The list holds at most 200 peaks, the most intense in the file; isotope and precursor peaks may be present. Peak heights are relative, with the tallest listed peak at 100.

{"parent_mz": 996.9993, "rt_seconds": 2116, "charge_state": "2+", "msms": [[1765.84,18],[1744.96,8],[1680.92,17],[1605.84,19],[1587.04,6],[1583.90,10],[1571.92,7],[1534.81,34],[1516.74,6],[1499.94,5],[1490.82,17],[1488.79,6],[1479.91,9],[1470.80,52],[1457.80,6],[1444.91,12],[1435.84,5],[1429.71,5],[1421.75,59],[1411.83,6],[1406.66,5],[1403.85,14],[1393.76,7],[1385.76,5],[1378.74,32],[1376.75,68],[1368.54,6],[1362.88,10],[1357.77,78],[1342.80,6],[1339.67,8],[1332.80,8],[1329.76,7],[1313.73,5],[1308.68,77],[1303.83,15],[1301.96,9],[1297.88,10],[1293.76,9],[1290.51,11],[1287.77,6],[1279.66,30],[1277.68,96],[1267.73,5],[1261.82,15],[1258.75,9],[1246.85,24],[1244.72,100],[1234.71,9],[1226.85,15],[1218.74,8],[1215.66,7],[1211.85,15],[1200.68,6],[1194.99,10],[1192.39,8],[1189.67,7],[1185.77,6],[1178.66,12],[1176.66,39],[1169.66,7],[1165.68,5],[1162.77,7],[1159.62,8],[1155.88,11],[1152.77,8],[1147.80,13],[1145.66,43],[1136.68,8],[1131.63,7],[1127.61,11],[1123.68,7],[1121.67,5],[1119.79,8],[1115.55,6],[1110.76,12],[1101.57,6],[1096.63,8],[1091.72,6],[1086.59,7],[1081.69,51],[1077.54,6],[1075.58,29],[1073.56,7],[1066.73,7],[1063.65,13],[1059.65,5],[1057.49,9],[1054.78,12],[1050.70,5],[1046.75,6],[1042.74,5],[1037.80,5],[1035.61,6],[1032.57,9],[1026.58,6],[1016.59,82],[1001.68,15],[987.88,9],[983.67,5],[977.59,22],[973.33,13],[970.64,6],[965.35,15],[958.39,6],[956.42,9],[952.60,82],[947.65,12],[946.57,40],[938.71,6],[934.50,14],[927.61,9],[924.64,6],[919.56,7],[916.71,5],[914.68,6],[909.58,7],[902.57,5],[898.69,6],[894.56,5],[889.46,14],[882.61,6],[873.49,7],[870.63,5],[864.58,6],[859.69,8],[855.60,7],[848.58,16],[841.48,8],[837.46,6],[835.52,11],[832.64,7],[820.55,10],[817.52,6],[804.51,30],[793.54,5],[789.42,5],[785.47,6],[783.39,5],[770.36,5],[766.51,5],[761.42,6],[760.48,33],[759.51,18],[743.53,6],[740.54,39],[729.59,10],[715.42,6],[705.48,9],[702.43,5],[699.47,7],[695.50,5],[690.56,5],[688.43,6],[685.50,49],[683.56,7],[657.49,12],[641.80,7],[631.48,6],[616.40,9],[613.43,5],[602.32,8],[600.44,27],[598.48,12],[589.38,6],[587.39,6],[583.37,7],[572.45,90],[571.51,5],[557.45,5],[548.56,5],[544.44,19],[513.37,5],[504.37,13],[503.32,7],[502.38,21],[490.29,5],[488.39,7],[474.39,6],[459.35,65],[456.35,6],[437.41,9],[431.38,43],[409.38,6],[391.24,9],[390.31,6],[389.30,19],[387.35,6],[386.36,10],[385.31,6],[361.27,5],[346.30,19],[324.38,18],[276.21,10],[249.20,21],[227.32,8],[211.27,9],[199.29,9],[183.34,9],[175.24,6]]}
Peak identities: 175.24 is y(1); 600.44 is y(6); 804.51 is y(8); 919.56 is y(9); 1016.59 is y(10); 1145.66 is y(11); 1308.68 is y(12); 1421.75 is y(13); 1534.81 is y(14); 1744.96 is y(16); 249.20 is b(2); 346.30 is b(3); 459.35 is b(4); 572.45 is b(5); 685.50 is b(6); 848.58 is b(7); 977.59 is b(8); 1189.67 is b(10); 1246.85 is b(11); 1393.76 is b(12); 1490.82 is b(13); 583.37 is y(6)-NH3; 902.57 is y(9)-NH3; 1127.61 is y(11)-H2O; 1516.74 is y(14)-H2O; 1376.75 is b(12)-NH3; 431.38 is a(4); 544.44 is a(5); 657.49 is a(6); 820.55 is a(7); 1218.74 is a(11)
Peptide: [-17.0265]-QHPILLYEPDGM[+15.9949]PGTLGR [confident]
Mods: cyclisation to pyroglutamate on the N-terminus and oxidation on M12; Formula: C89H137N23O27S; Theoretical neutral mass: 1991.9775 Da; Precursor error: +3.3 ppm; Share of listed intensity explained: 31%; Backbone bonds with an ion: 13 of 17; Precursor neutral mass: 1991.984 Da; Residues the ladder does not order: Q1-H2, G14-G17

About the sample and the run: Sample details: run type: fraction series; organism: Candidatus Nanohaloarchaeum antarcticus with Halorubrum lacusprofundi (enrichment co-culture); material: cells (whole cell protein extract); extract: SDS-PAGE gel slice, in-gel trypsin digest; fraction: gel slice 52-95 kDa. The digestion used trypsin. Acquired on Orbitrap Fusion Lumos. Fragment m/z values are accurate only to about 0.5.